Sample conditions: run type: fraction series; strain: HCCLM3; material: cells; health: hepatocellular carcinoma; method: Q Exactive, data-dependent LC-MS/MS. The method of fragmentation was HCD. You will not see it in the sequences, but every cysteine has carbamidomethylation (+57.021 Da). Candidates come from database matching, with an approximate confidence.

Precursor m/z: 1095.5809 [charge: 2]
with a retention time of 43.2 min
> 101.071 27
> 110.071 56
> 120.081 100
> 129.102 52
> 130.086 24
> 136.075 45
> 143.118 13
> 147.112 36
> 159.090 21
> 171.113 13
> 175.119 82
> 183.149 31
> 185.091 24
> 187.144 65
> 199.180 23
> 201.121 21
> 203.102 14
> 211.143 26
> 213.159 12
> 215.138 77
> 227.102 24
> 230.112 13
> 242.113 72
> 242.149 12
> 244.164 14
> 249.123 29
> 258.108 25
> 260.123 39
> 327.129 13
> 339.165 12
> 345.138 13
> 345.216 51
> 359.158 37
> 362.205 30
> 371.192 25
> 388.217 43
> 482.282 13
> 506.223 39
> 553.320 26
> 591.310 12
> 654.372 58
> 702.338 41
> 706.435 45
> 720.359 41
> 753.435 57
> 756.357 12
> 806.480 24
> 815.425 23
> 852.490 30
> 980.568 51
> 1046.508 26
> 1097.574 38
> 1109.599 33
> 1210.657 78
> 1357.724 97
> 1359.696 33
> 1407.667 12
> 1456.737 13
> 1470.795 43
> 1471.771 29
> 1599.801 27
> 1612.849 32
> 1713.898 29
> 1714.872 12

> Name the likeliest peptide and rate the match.
1) TIFTQEIFTEQVVTAHAVR: 0.99

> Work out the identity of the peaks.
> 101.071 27 Q immonium
> 110.071 56 H immonium
> 120.081 100 F immonium
> 129.102 52 ?
> 130.086 24 ?
> 136.075 45 ?
> 143.118 13 internal AV-CO
> 147.112 36 ?
> 159.090 21 ?
> 171.113 13 internal AV
> 175.119 82 y1
> 183.149 31 ?
> 185.091 24 ?
> 187.144 65 a2
> 199.180 23 ?
> 201.121 21 internal VT
> 203.102 14 ?
> 211.143 26 ?
> 213.159 12 ?
> 215.138 77 b2
> 227.102 24 ?
> 230.112 13 internal TQ
> 242.113 72 ?
> 242.149 12 ?
> 244.164 14 ?
> 249.123 29 internal FT
> 258.108 25 internal QE
> 260.123 39 ?
> 327.129 13 ?
> 339.165 12 ?
> 345.138 13 ?
> 345.216 51 ?
> 359.158 37 internal TQE
> 362.205 30 b3
> 371.192 25 internal QEI
> 388.217 43 ?
> 482.282 13 y4
> 506.223 39 internal FTQE
> 553.320 26 y5
> 591.310 12 b5
> 654.372 58 y6
> 702.338 41 b6-H2O
> 706.435 45 ?
> 720.359 41 b6
> 753.435 57 y7
> 756.357 12 ?
> 806.480 24 ?
> 815.425 23 b7-H2O
> 852.490 30 y8
> 980.568 51 y9
> 1046.508 26 ?
> 1097.574 38 ?
> 1109.599 33 y10
> 1210.657 78 y11
> 1357.724 97 y12
> 1359.696 33 ?
> 1407.667 12 ?
> 1456.737 13 ?
> 1470.795 43 y13
> 1471.771 29 ?
> 1599.801 27 ?
> 1612.849 32 ?
> 1713.898 29 ?
> 1714.872 12 ?

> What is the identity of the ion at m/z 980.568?
You are looking at y9 at m/z 980.568, which corresponds to the last 9 residues (QVVTAHAVR), charge 1+.

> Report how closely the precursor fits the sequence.
Theoretical m/z 1095.5813; mass error -0.4 ppm.

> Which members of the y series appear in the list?
y1, y4, y5, y6, y7, y8, y9, y10, y11, y12 and y13.